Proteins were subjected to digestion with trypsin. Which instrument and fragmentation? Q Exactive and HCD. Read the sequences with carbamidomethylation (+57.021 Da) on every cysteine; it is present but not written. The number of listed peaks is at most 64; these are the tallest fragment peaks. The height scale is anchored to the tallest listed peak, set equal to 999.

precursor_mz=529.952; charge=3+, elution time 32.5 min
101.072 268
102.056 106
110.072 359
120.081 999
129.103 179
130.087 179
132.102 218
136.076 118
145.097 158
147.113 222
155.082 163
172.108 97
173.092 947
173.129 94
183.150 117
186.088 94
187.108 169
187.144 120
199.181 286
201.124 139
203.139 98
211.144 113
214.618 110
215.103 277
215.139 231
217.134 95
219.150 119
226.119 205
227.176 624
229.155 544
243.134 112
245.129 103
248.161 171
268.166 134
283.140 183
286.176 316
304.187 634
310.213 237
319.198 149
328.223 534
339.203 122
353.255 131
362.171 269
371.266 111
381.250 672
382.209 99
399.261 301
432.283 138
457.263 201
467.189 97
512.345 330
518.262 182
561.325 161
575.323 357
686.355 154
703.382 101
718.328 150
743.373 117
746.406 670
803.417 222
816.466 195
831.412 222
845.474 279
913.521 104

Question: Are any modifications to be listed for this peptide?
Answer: No, none to report.

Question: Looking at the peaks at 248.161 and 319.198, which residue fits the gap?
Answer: A difference of 71.037 is observed; it matches alanine (A), residue mass 71.037.

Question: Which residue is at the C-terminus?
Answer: Lysine, symbol K.

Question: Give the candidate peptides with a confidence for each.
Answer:
1. VDFVGPQVGQELATK (confidence 99%)

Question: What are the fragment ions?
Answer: imm Q at 101.072 | imm E at 102.056 | imm F at 120.081 | y1-H2O at 129.103 | y1-NH3 at 130.087 | y1 at 147.113 | a2 at 187.108 | b2 at 215.103 | y2 at 248.161 | internal-LAT-H2O at 268.166 | internal-GPQ at 283.140 | internal-LAT at 286.176 | y3 at 319.198 | b3 at 362.171 | internal-VGPQ at 382.209 | y4 at 432.283 | b5 at 518.262 | y5 at 561.325 | b7 at 743.373 | y7 at 746.406 | y8 at 845.474

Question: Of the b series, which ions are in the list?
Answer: b2, b3, b5 and b7.

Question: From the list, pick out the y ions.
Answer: y1, y2, y3, y4, y5, y7 and y8.